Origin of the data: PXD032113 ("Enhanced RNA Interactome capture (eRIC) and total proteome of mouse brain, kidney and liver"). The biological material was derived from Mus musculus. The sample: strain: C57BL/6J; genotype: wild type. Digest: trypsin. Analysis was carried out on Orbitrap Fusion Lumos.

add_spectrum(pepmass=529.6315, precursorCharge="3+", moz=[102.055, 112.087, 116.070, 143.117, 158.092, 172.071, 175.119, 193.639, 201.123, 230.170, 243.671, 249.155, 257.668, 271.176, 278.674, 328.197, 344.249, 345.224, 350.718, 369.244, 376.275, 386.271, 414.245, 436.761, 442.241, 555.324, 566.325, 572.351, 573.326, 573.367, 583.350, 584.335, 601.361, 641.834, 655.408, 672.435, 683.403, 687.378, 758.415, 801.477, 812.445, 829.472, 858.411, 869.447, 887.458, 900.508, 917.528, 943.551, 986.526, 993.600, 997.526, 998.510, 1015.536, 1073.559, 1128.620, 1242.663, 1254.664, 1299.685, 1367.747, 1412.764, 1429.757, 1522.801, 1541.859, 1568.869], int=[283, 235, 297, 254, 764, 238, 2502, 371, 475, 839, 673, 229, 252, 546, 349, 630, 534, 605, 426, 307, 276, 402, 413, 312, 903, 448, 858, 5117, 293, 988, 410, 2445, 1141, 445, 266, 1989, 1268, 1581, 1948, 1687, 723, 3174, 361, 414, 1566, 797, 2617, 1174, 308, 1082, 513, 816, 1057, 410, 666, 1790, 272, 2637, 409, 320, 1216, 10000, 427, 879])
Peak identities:
- y1 +R, 175.119
- y3 +GL, 345.224
- y5 +IN, 572.351
- y6 +D, 687.378
- y7 +A, 758.415
- y8 +E, 887.458
- y9 +V, 986.526
- y10 +S, 1073.559
- b1 +[+229.1629]-R, 386.271
- b1^2, 193.639
- b2^2 +Q, 257.668
- b3 +S, 601.361
- b4^2 +V, 350.718
- b5 +E, 829.472
- b6 +A, 900.508
- b7 +D, 1015.536
- b8 +I, 1128.620
- b9 +N, 1242.663
- b10 +G, 1299.685
- b11 +L, 1412.764
- y1-NH3, 158.092
- y2-NH3, 271.176
- y3-NH3, 328.197
- y4-NH3, 442.241
- y5-NH3, 555.324
- y8-H2O, 869.447
- b2-NH3^2, 249.155
- b3-H2O, 583.350
- b3-NH3, 584.335
- b4-NH3, 683.403
- b5-NH3, 812.445
- b7-H2O, 997.526
- b7-NH3, 998.510
- b10-NH3^2, 641.834
- a3, 573.367
- a5, 801.477
- int. NG, 172.071
- immonium E, 102.055
- immonium R-NH3, 112.087
- tag ion, 230.170
First choice: [+229.1629]-RQSVEADINGLR (confidence 99%)
PTMs: a TMT 6/10/11-plex tag on the N-terminus; Calculated mass: 1585.8739 Da; Share of listed intensity explained: 62%; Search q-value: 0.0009; Measured neutral mass: 1585.873 Da; Stretches of unproven order: none